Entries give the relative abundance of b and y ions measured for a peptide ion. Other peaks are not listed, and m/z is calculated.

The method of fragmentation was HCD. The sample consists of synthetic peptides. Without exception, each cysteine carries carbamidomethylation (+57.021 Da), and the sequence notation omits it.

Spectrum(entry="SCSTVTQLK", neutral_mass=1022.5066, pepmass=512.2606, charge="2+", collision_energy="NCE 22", peak_list=[
    (147.113, 4, "y1"),
    (248.070, 51, "b2"),
    (260.197, 3, "y2"),
    (335.102, 6, "b3"),
    (388.255, 3, "y3"),
    (436.150, 2, "b4"),
    (468.745, 12, "y8++"),
    (489.303, 16, "y4"),
    (535.218, 3, "b5"),
    (588.372, 12, "y5"),
    (636.266, 1, "b6"),
    (689.419, 20, "y6"),
    (764.324, 1, "b7"),
    (776.451, 100, "y7"),
    (877.408, 2, "b8"),
    (936.482, 1, "y8")
])

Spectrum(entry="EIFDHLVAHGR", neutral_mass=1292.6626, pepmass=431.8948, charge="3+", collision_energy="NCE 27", peak_list=[
    (175.119, 11, "y1"),
    (185.103, 17, "y3++"),
    (220.622, 9, "y4++"),
    (232.140, 16, "y2"),
    (243.134, 6, "b2"),
    (270.156, 5, "y5++"),
    (326.698, 5, "y6++"),
    (369.199, 28, "y3"),
    (395.228, 54, "y7++"),
    (440.236, 56, "y4"),
    (452.741, 40, "y8++"),
    (526.275, 100, "y9++"),
    (539.305, 50, "y5"),
    (582.817, 9, "y10++"),
    (642.288, 1, "b5"),
    (652.389, 30, "y6"),
    (755.372, 2, "b6"),
    (789.448, 3, "y7"),
    (904.475, 1, "y8")
])

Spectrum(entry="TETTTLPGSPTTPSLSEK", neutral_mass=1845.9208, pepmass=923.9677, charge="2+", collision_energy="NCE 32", peak_list=[
    (147.113, 5, "y1"),
    (231.098, 18, "b2"),
    (332.145, 13, "b3"),
    (363.187, 5, "y3"),
    (534.241, 3, "b5"),
    (660.356, 47, "y6"),
    (761.404, 6, "y7"),
    (959.504, 25, "y9"),
    (1046.536, 7, "y10"),
    (1103.558, 7, "y11"),
    (1200.611, 100, "y12"),
    (1313.695, 5, "y13")
])

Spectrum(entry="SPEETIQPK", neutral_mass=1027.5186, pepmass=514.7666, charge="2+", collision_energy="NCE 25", peak_list=[
    (147.113, 1, "y1"),
    (185.092, 26, "b2"),
    (244.166, 35, "y2"),
    (293.682, 1, "y5++"),
    (314.135, 14, "b3"),
    (372.224, 11, "y3"),
    (422.724, 4, "y7++"),
    (443.177, 10, "b4"),
    (471.251, 100, "y8++"),
    (485.308, 9, "y4"),
    (544.225, 6, "b5"),
    (586.356, 24, "y5"),
    (657.309, 3, "b6"),
    (715.398, 26, "y6"),
    (785.368, 9, "b7"),
    (844.441, 33, "y7"),
    (882.420, 1, "b8"),
    (941.494, 1, "y8")
])

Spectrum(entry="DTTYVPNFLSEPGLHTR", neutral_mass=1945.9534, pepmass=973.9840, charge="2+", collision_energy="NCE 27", peak_list=[
    (175.119, 2, "y1"),
    (217.082, 2, "b2"),
    (276.167, 3, "y2"),
    (318.130, 16, "b3"),
    (413.226, 4, "y3"),
    (481.193, 32, "b4"),
    (526.310, 1, "y4"),
    (578.809, 1, "y10++"),
    (580.261, 17, "b5"),
    (583.331, 1, "y5"),
    (635.831, 1, "y11++"),
    (677.314, 1, "b6"),
    (680.384, 28, "y6"),
    (684.357, 41, "y12++"),
    (733.891, 9, "y13++"),
    (809.426, 5, "y7"),
    (815.423, 1, "y14++"),
    (865.947, 1, "y15++"),
    (896.458, 15, "y8"),
    (916.471, 1, "y16++"),
    (938.425, 1, "b8"),
    (1009.543, 9, "y9"),
    (1051.510, 1, "b9"),
    (1138.542, 1, "b10"),
    (1156.611, 4, "y10"),
    (1267.584, 1, "b11"),
    (1270.654, 3, "y11"),
    (1367.707, 100, "y12"),
    (1466.775, 6, "y13")
])

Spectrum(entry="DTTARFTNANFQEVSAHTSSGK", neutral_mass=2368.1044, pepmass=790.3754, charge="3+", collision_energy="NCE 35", peak_list=[
    (147.113, 38, "y1"),
    (204.134, 18, "y2"),
    (217.082, 29, "b2"),
    (291.166, 17, "y3"),
    (308.656, 9, "y6++"),
    (378.198, 34, "y4"),
    (387.691, 14, "y8++"),
    (437.225, 12, "y9++"),
    (479.246, 53, "y5"),
    (489.736, 19, "b9++"),
    (545.268, 19, "b5"),
    (546.757, 12, "b10++"),
    (616.305, 61, "y6"),
    (620.291, 31, "b11++"),
    (639.310, 5, "y12++"),
    (687.342, 39, "y7"),
    (692.336, 14, "b6"),
    (748.842, 9, "b13++"),
    (774.374, 100, "y8"),
    (793.384, 28, "b7"),
    (873.442, 59, "y9"),
    (907.427, 43, "b8"),
    (978.464, 57, "b9"),
    (1002.485, 52, "y10"),
    (1092.507, 86, "b10"),
    (1130.544, 18, "y11"),
    (1239.575, 18, "b11")
])

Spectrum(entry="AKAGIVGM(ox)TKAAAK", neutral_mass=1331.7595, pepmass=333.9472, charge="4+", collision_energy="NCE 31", peak_list=[
    (147.113, 50, "y1"),
    (200.139, 24, "b2"),
    (218.150, 20, "y2"),
    (271.176, 5, "b3"),
    (289.187, 15, "y3"),
    (295.187, 7, "y6++"),
    (328.198, 27, "b4"),
    (360.224, 35, "y4"),
    (368.705, 17, "y7++"),
    (397.215, 100, "y8++"),
    (423.231, 7, "b9++"),
    (441.282, 26, "b5"),
    (446.750, 20, "y9++"),
    (488.319, 18, "y5"),
    (589.367, 42, "y6"),
    (793.424, 11, "y8")
])

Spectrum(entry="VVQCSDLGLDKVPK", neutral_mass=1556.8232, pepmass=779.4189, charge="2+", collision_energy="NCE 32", peak_list=[
    (147.113, 8, "y1"),
    (199.144, 19, "b2"),
    (244.166, 100, "y2"),
    (327.203, 17, "b3"),
    (343.234, 9, "y3"),
    (435.276, 2, "y8++"),
    (471.329, 13, "y4"),
    (487.233, 3, "b4"),
    (492.790, 1, "y9++"),
    (536.306, 1, "y10++"),
    (574.265, 1, "b5"),
    (586.356, 6, "y5"),
    (616.321, 7, "y11++"),
    (680.350, 14, "y12++"),
    (689.292, 5, "b6"),
    (699.440, 3, "y6"),
    (729.885, 11, "y13++"),
    (756.461, 19, "y7"),
    (802.376, 3, "b7"),
    (859.398, 4, "b8"),
    (869.545, 13, "y8"),
    (972.482, 3, "b9"),
    (984.572, 7, "y9"),
    (1071.604, 17, "y10"),
    (1215.604, 6, "b11"),
    (1231.635, 26, "y11"),
    (1314.672, 18, "b12"),
    (1359.694, 9, "y12")
])

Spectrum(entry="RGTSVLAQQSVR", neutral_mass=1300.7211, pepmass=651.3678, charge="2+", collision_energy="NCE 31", peak_list=[
    (175.119, 100, "y1"),
    (343.203, 6, "b7++"),
    (402.210, 6, "b4"),
    (489.278, 6, "y4"),
    (501.278, 18, "b5"),
    (514.778, 9, "b10++"),
    (614.362, 31, "b6"),
    (685.399, 38, "b7"),
    (688.374, 22, "y6"),
    (801.458, 19, "y7"),
    (813.458, 35, "b8"),
    (941.516, 22, "b9"),
    (987.558, 10, "y9"),
    (1028.548, 23, "b10"),
    (1088.606, 10, "y10"),
    (1127.617, 50, "b11"),
    (1145.627, 68, "y11")
])

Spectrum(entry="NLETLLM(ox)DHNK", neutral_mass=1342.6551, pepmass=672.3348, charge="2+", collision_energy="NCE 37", peak_list=[
    (147.113, 18, "y1"),
    (228.134, 100, "b2"),
    (261.156, 36, "y2"),
    (357.177, 44, "b3"),
    (387.184, 6, "y6++"),
    (398.215, 71, "y3"),
    (458.225, 11, "b4"),
    (494.250, 2, "y8++"),
    (513.242, 31, "y4"),
    (571.309, 2, "b5"),
    (660.277, 35, "y5"),
    (773.361, 44, "y6"),
    (886.445, 22, "y7"),
    (987.493, 34, "y8"),
    (1116.535, 18, "y9")
])